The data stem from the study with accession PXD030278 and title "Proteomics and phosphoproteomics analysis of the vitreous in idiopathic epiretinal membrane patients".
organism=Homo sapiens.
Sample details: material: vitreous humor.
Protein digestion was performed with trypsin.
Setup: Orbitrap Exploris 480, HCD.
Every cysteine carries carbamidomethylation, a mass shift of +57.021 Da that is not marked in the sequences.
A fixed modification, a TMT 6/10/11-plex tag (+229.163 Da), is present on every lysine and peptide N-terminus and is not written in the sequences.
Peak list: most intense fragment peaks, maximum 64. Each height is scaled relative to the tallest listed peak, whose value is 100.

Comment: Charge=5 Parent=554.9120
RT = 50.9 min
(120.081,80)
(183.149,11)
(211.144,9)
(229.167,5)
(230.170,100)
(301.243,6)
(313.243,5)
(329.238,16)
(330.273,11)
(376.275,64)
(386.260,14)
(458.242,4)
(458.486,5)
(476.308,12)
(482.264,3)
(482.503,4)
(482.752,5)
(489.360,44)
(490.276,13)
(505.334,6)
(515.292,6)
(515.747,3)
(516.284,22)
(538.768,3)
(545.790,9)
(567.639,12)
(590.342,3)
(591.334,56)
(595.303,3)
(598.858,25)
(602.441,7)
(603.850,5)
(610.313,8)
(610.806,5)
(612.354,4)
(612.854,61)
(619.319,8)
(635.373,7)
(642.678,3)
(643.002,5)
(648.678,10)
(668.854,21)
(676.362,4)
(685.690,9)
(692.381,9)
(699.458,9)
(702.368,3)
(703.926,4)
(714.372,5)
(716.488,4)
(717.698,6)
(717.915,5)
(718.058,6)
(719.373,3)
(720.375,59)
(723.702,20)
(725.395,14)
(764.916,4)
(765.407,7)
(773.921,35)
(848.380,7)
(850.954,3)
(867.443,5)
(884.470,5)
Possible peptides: {"VFDEFKPLVEEPQNLIK with a calcium ion in place of two protons (+37.947 Da) (unlocalised)": "90%"}
Protein match: Albumin (ALB, P02768) | Residues: 397-413 | Species: Homo sapiens | Neutral mass: 2769.524 Da
Interpreted peaks: 376.275: y1, 489.360: y2, 602.441: y3, 716.488: y4, 619.319: y8 2+, 668.854: y9 2+, 725.395: y10 2+, 773.921: y11 2+, 635.373: y12 3+, 329.238: b1, 476.308: b2, 591.334: b3, 720.375: b4, 867.443: b5, 612.854: b6 2+, 850.954: b10 2+, 699.458: y4-NH3, 610.313: y8-H2O 2+, 610.806: y8-NH3 2+, 764.916: y11-H2O 2+, 765.407: y11-NH3 2+, 702.368: b4-H2O, 603.850: b6-H2O 2+, 301.243: a1, 692.381: a4, 183.149: internal PL-CO, 211.144: internal PL, 505.334: internal FK, 120.081: imm(F), 230.170: tag ion